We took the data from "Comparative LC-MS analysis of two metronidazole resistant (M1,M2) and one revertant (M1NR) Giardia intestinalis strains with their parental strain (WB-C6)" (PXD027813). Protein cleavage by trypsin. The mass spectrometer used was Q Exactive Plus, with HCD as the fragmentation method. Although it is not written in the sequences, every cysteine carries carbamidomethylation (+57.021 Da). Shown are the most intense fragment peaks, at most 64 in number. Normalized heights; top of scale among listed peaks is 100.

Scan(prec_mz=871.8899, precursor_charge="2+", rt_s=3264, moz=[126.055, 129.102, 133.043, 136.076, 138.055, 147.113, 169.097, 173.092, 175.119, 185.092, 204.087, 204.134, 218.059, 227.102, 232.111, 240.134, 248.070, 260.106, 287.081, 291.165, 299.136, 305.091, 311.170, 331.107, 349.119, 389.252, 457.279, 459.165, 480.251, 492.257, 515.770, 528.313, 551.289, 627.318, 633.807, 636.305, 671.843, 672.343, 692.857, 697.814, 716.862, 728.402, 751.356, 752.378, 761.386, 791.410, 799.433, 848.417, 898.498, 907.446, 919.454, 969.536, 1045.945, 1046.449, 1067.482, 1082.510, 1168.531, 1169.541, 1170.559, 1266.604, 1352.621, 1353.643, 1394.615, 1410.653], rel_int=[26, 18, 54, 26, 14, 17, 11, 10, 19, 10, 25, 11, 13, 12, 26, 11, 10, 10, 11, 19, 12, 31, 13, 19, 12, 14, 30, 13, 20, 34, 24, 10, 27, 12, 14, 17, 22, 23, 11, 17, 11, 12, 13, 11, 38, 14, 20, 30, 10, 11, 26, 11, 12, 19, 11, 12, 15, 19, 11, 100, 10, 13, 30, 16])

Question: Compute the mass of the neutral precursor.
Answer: With 1.00728 as the proton mass, (m/z − 1.00728) × 2 = 1741.765 Da.

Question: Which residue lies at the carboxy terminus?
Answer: K (lysine).

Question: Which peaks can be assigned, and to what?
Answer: y1+ +K = 147.113; y2+ +G = 204.134; y3+ +S = 291.165; y7+ = 761.386; y8+ +S = 848.417; y9+ +A = 919.454; y10+ +Y = 1082.510; y11+ +S = 1169.541; y12+ +P = 1266.604; y12++ = 633.807; y13+ +S = 1353.643; y14+ +G = 1410.653; b2+ +TA = 173.092; y1-H2O+ = 129.102; b5-H2O+ = 459.165; int CGS-H2O = 287.081; int CGS = 305.091; imm C(cam) = 133.043; imm Y = 136.076

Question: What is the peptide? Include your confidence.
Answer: TACGSPSYASPEMLSGK
Match probability: 0.99
Close rivals: none

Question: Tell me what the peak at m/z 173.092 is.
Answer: m/z 173.092 is due to b2+, that is, the first 2 residues (TA), charge 1+.

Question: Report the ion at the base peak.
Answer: That peak, m/z 1266.604, is y12+: the last 12 residues (PSYASPEMLSGK), charge 1+.

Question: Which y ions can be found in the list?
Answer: y1, y2, y3, y7, y8, y9, y10, y11, y12, y13 and y14.